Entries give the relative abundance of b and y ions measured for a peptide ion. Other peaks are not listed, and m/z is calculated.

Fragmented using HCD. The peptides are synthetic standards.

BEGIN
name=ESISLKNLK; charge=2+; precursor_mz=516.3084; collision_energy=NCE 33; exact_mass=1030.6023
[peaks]
147.113 26% = y1
217.082 24% = b2
260.197 8% = y2
308.213 2% = y5++
330.166 3% = b3
351.729 26% = y6++
374.240 31% = y3
408.271 22% = y7++
417.198 3% = b4
443.256 10% = b8++
451.787 22% = y8++
502.335 37% = y4
615.419 28% = y5
702.451 100% = y6
772.420 4% = b7
815.535 19% = y7
885.504 4% = b8
902.567 6% = y8
END

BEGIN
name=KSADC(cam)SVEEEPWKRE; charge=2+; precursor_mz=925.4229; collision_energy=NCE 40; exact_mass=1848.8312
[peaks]
216.134 7% = b2
287.171 11% = b3
304.162 19% = y2
402.198 16% = b4
432.257 10% = y3
618.336 5% = y4
649.261 4% = b6
715.389 100% = y5
844.431 32% = y6
973.474 28% = y7
1102.516 32% = y8
1201.585 15% = y9
1288.617 16% = y10
1448.647 6% = y11
END

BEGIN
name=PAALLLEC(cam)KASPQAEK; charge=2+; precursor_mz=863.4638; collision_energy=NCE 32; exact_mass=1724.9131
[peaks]
147.113 10% = y1
169.097 29% = b2
240.134 100% = b3
276.155 7% = y2
347.193 18% = y3
353.218 77% = b4
466.302 48% = b5
475.251 3% = y4
509.753 2% = y9++
572.304 63% = y5
574.274 2% = y10++
579.386 17% = b6
630.816 5% = y11++
659.336 29% = y6
687.358 8% = y12++
708.429 10% = b7
725.890 2% = b14++
730.373 22% = y7
743.900 7% = y13++
779.419 11% = y14++
790.411 2% = b15++
814.937 7% = y15++
858.468 14% = y8
868.460 4% = b8
996.555 4% = b9
1018.499 31% = y9
1067.592 8% = b10
1147.541 40% = y10
1154.624 14% = b11
1260.625 50% = y11
1373.709 29% = y12
1379.735 3% = b13
1450.772 2% = b14
1486.793 7% = y13
1557.830 3% = y14
1628.868 1% = y15
END

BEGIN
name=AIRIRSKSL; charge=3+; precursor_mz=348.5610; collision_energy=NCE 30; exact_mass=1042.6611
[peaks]
132.102 23% = y1
185.128 5% = b2
219.134 8% = y2
305.711 10% = b5++
341.230 5% = b3
349.227 15% = b6++
413.275 100% = b7++
430.277 10% = y7++
456.791 21% = b8++
486.819 5% = y8++
590.362 5% = y5
END

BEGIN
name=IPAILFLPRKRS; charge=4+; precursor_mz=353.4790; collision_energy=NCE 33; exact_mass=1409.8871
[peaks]
211.144 18% = b2
282.181 67% = b3
322.204 54% = y5++
378.746 35% = y6++
390.246 5% = y3
395.265 27% = b4
452.280 100% = y7++
508.349 3% = b5
508.822 27% = y8++
565.364 21% = y9++
600.882 31% = y10++
643.400 4% = y5
756.484 1% = y6
END

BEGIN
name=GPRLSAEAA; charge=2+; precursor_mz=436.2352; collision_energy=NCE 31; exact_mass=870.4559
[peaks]
155.081 2% = b2
161.092 30% = y2
291.672 3% = b6++
311.183 4% = b3
356.193 4% = b7++
424.267 2% = b4
511.299 7% = b5
582.336 31% = b6
711.378 100% = b7
782.416 16% = b8
END

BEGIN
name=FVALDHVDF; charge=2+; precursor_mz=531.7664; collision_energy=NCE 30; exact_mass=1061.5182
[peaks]
166.086 12% = y1
247.144 55% = b2
281.113 6% = y2
318.181 11% = b3
342.179 1% = b6++
458.232 1% = y8++
517.241 12% = y4
632.267 13% = y5
683.351 4% = b6
745.352 13% = y6
782.420 2% = b7
816.389 100% = y7
897.446 4% = b8
915.457 10% = y8
END

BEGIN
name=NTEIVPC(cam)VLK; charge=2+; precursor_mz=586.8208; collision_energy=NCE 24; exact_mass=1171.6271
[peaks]
147.113 12% = y1
216.098 52% = b2
260.197 7% = y2
345.140 41% = b3
458.225 31% = b4
519.296 2% = y4
529.799 12% = y9++
557.293 10% = b5
616.349 100% = y5
715.417 80% = y6
814.376 11% = b7
828.501 89% = y7
957.544 61% = y8
END

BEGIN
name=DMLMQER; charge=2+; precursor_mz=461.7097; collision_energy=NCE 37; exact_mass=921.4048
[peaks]
175.119 43% = y1
247.075 38% = b2
304.162 11% = y2
360.159 4% = b3
432.220 36% = y3
563.261 100% = y4
676.345 92% = y5
END

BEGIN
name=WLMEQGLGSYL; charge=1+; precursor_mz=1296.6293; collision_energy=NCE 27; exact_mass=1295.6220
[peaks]
300.171 53% = b2
431.211 32% = b3
609.324 49% = y6
688.312 68% = b5
737.383 66% = y7
745.334 76% = b6
858.418 100% = b7
915.439 52% = b8
1002.471 57% = b9
1165.535 43% = b10
END

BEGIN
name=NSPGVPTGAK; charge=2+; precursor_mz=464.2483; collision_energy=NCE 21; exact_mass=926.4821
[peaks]
202.082 24% = b2
363.711 100% = y8++
407.227 8% = y9++
473.272 11% = y5
572.340 1% = y6
629.362 5% = y7
726.414 51% = y8
END

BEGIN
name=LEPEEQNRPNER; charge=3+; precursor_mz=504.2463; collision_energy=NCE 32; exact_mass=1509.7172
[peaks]
175.119 3% = y1
243.134 9% = b2
457.234 4% = y7++
515.257 3% = y4
521.755 14% = y8++
586.276 18% = y9++
634.803 100% = y10++
699.324 3% = y11++
END

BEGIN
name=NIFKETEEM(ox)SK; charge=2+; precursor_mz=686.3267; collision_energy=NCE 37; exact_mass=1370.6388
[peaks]
147.113 20% = y1
228.134 100% = b2
234.145 39% = y2
375.203 22% = b3
381.180 27% = y3
499.229 20% = y8++
510.223 22% = y4
572.763 12% = y9++
629.305 2% = y10++
632.340 8% = b5
639.265 13% = y5
733.388 2% = b6
740.313 38% = y6
862.430 3% = b7
869.356 51% = y7
991.473 2% = b8
997.451 29% = y8
1144.519 27% = y9
END